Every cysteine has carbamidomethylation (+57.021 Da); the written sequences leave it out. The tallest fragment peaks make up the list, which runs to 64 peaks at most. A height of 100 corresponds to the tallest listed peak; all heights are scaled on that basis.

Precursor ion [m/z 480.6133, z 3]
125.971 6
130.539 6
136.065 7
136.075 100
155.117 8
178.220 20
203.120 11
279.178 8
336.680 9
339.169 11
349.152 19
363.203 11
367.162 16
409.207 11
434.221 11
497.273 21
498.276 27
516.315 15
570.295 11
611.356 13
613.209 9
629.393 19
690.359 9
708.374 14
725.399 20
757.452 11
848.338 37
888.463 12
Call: VMEPILQILQQK
Conf.: 0.90
Modified residues: none
Monoisotopic mass: 1438.8218 Da
Precursor error: -2.6 ppm
Matched intensity: 14%
Bonds covered: 4 of 11
Taxon: Homo sapiens
Assigned peaks:
516.315,y4
629.393,y5
757.452,y6
570.295,b5
203.120,a2

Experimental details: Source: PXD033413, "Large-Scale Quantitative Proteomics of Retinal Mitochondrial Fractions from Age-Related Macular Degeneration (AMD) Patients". Biological source: Homo sapiens. Sample details: material: retinal pigment epithelium, organelle-enriched fraction; clinical group: no AMD (Minnesota Grading System stage 1). The sample was digested using trypsin. For these measurements the instrument was Orbitrap Fusion Lumos.